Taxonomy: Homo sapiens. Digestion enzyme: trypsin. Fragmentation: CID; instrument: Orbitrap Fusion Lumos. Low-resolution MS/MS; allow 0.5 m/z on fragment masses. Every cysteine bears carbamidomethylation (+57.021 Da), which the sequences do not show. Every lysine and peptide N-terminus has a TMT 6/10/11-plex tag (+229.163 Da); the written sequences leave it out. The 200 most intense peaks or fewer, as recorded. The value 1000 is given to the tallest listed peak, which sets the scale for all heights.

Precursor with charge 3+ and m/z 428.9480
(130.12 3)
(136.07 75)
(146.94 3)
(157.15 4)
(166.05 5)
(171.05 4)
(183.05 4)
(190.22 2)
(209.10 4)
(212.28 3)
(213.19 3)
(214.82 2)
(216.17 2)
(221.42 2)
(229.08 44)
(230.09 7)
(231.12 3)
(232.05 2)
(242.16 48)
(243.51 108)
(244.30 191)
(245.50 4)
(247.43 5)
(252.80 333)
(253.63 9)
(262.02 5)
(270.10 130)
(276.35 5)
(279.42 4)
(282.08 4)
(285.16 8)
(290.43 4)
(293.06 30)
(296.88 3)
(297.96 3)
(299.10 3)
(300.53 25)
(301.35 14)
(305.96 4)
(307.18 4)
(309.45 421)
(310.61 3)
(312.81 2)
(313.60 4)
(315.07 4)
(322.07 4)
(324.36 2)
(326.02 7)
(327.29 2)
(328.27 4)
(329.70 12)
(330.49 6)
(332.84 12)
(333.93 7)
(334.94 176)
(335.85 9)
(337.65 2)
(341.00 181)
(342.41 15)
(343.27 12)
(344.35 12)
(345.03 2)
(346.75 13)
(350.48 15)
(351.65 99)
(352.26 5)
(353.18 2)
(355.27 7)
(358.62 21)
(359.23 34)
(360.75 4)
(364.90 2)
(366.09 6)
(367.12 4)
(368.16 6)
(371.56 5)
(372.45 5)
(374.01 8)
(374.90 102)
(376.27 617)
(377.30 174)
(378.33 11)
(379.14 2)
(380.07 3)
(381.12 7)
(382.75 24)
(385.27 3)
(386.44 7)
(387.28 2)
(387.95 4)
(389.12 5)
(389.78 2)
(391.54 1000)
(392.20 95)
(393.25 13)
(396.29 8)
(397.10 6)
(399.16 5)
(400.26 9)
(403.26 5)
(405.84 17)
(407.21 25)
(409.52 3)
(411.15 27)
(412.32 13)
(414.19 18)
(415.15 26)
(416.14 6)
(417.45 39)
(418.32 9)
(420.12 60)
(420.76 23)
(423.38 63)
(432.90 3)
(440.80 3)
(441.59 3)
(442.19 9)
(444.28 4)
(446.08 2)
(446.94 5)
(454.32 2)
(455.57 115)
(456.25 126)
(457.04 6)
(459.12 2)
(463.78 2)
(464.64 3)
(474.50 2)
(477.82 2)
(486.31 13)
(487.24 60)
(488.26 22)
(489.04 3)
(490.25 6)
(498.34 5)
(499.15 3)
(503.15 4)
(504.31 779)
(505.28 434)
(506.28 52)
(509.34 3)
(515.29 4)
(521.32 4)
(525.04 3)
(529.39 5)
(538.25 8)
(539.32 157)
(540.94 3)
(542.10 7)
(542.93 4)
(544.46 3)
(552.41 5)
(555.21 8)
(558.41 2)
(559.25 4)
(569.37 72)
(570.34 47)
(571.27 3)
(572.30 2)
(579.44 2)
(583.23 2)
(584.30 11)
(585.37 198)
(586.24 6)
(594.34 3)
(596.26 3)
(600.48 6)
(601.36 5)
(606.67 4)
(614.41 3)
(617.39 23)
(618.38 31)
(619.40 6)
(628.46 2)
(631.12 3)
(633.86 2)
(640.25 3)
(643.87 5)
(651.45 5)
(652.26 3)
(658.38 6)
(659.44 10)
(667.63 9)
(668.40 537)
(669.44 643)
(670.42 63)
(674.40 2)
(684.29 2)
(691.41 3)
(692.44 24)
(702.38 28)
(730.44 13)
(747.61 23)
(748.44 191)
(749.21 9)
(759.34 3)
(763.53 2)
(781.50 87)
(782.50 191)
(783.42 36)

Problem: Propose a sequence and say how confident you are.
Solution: LPEVIQK
Confidence: 0.99

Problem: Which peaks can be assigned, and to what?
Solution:
- 376.27: y1
- 504.31: y2
- 252.80: y2 2+
- 617.39: y3
- 309.45: y3 2+
- 569.37: b3
- 668.40: b4
- 334.94: b4 2+
- 781.50: b5
- 391.54: b5 2+
- 455.57: b6 2+
- 377.30: y1 13C

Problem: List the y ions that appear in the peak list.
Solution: y1, y2 and y3.